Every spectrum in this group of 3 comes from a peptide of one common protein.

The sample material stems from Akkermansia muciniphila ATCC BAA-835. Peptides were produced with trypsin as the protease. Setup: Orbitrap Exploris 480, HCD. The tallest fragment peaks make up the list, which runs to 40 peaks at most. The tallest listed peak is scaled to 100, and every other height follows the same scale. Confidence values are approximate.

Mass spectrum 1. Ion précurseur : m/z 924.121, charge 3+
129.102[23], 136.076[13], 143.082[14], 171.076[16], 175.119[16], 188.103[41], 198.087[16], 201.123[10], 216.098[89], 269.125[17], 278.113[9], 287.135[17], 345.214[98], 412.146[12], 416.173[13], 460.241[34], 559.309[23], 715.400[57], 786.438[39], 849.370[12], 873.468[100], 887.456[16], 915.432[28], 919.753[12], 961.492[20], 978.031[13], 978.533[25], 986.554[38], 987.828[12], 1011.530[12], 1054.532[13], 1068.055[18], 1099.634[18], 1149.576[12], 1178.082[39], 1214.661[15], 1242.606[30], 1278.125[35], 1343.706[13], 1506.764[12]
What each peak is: y1-H2O at 129.102; immonium Y at 136.076; a2 at 188.103; b2-H2O at 198.087; LS internal at 201.123; b2 at 216.098; b3-H2O at 269.125; YN internal at 278.113; b3 at 287.135; y3 at 345.214; b4 at 416.173; y4 at 460.241; y5 at 559.309; y7 at 715.400; y8 at 786.438; b8 at 849.370; y9 at 873.468; y18++ at 961.492; y10 at 986.554; y20++ at 1068.055; y11 at 1099.634; y21++ at 1149.576; y22++ at 1178.082; y12 at 1214.661; y23++ at 1242.606; y24++ at 1278.125; y13 at 1343.706; y14 at 1506.764
Peptide: NTAEGYNVATDKYEDLLSAGVVDPTK (very high, 99%)

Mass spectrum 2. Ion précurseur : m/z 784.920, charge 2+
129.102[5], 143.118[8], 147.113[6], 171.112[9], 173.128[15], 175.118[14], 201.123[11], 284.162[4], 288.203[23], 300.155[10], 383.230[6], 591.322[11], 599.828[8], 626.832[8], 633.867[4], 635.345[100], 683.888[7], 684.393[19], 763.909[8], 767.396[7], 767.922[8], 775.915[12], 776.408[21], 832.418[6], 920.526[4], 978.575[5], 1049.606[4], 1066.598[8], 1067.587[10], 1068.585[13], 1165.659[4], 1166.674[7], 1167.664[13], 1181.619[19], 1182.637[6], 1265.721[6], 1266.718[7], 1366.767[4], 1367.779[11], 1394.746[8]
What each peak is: a2 at 143.118; b2 at 171.112; y1 at 175.118; b3 at 300.155; y11-NH3++ at 591.322; y11++ at 599.828; y12-NH3++ at 626.832; y12++ at 635.345; precursor-H2O++ at 775.915; precursor-NH3++ at 776.408; y8 at 832.418; b9 at 978.575; b10 at 1049.606; y11-NH3 at 1181.619
Peptide: AVEAPLRQLACNAGR (very high, 99%)

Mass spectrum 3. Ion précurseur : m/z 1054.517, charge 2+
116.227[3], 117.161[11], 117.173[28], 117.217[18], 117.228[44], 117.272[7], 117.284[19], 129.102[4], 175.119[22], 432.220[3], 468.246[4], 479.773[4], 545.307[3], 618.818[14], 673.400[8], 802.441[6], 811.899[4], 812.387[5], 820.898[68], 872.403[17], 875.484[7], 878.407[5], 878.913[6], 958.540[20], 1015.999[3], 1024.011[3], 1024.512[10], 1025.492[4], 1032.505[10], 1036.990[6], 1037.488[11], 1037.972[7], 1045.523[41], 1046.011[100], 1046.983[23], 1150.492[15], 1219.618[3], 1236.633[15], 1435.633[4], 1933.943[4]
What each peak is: y1 at 175.119; y3 at 432.220; b4 at 468.246; y4 at 545.307; y9++ at 618.818; y5 at 673.400; y6 at 802.441; y13-H2O++ at 811.899; y13-NH3++ at 812.387; y13++ at 820.898; b8 at 872.403; y14++ at 878.407; y14++ 13C at 878.913; y7 at 958.540; precursor-H2O++ at 1045.523; precursor-NH3++ at 1046.011; b10 at 1150.492; y9-NH3 at 1219.618; y9 at 1236.633; b12 at 1435.633
Peptide: [Gln->pyro-Glu]-QIKDTTSDYDREKLQER (very high, 99%)

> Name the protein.
Chaperonin GroEL (groEL, B2UKV8).

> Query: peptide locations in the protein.
QIKDTTSDYDREKLQER (351-367), AVEAPLRQLACNAGR (444-458), NTAEGYNVATDKYEDLLSAGVVDPTK (472-497).

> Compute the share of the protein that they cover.
That is 58 of 550 residues, so 11%.